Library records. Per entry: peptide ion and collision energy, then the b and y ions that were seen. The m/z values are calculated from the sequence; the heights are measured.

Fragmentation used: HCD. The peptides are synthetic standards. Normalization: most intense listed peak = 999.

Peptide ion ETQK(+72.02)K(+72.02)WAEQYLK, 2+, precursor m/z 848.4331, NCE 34
147.113 = 344 = y1
231.098 = 40 = b2
260.197 = 309 = y2
359.156 = 40 = b3
423.260 = 311 = y3
551.319 = 271 = y4
559.272 = 108 = b4
680.361 = 344 = y5
751.398 = 660 = y6
759.388 = 50 = b5
937.478 = 999 = y7
945.468 = 47 = b6
1137.594 = 623 = y8
1337.710 = 238 = y9
1465.769 = 26 = y10

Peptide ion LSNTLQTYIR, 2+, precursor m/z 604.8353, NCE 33
175.119 = 565 = y1
201.123 = 196 = b2
288.203 = 98 = y2
315.166 = 49 = b3
416.214 = 98 = b4
451.266 = 180 = y3
552.314 = 458 = y4
680.373 = 999 = y5
793.457 = 737 = y6
894.504 = 423 = y7
1008.547 = 470 = y8
1095.579 = 533 = y9

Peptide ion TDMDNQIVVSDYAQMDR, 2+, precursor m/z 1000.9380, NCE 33
175.119 = 236 = y1
217.082 = 139 = b2
290.146 = 42 = y2
348.122 = 43 = b3
421.186 = 72 = y3
463.149 = 105 = b4
549.245 = 70 = y4
577.192 = 131 = b5
620.282 = 87 = y5
705.251 = 155 = b6
783.345 = 409 = y6
818.335 = 79 = b7
898.372 = 111 = y7
917.403 = 24 = b8
985.404 = 640 = y8
1084.473 = 738 = y9
1183.541 = 999 = y10
1296.625 = 406 = y11
1424.684 = 72 = y12
1538.727 = 54 = y13
1653.754 = 38 = y14

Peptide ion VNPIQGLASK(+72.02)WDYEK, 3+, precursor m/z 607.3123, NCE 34
147.113 = 267 = y1
214.119 = 458 = b2
276.155 = 151 = y2
311.171 = 135 = b3
424.255 = 104 = b4
439.219 = 419 = y3
470.724 = 79 = y6(2+)
514.240 = 51 = y7(2+)
549.759 = 38 = y8(2+)
554.246 = 489 = y4
609.336 = 416 = b6
722.420 = 118 = b7
740.325 = 999 = y5
793.457 = 49 = b8
940.441 = 229 = y6
1027.473 = 629 = y7
1098.510 = 412 = y8
1268.616 = 149 = y10
1396.674 = 77 = y11

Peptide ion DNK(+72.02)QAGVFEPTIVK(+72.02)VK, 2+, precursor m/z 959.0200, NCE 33
147.113 = 55 = y1
230.077 = 123 = b2
246.181 = 83 = y2
430.193 = 999 = b3
446.297 = 464 = y3
545.366 = 374 = y4
558.252 = 122 = b4
629.289 = 158 = b5
630.299 = 28 = b11(2+)
658.450 = 91 = y5
686.310 = 55 = b6
785.379 = 55 = b7
856.550 = 872 = y7
985.593 = 239 = y8
1132.661 = 805 = y9
1231.730 = 157 = y10
1288.751 = 570 = y11
1359.788 = 570 = y12
1487.847 = 110 = y13